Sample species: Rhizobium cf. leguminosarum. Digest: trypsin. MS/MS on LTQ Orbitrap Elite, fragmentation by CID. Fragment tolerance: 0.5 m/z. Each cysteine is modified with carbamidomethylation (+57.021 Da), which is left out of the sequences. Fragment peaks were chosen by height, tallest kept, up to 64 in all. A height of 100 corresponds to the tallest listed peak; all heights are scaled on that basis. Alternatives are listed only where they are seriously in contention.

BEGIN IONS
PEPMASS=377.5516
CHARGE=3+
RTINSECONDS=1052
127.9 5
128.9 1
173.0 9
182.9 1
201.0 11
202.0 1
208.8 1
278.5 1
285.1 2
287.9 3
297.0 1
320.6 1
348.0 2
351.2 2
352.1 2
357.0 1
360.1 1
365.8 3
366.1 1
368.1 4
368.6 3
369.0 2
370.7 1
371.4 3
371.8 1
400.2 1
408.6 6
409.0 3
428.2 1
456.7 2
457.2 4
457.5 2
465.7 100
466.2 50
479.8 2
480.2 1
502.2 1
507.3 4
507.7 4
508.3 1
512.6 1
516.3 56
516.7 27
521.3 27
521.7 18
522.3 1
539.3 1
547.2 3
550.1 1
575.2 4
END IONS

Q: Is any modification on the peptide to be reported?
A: No modification to report.

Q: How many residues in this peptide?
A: It contains 10 residues.

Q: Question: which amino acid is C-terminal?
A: K, lysine.

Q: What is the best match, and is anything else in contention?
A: VTNIKPETTK - very strong, 99%

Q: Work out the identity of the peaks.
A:
- y5, 575.2
- y7++ +IK, 409.0
- y8++ +N, 465.7
- y9++ +T, 516.3
- b2 +VT, 201.0
- a2, 173.0

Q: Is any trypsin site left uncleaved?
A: No missed sites.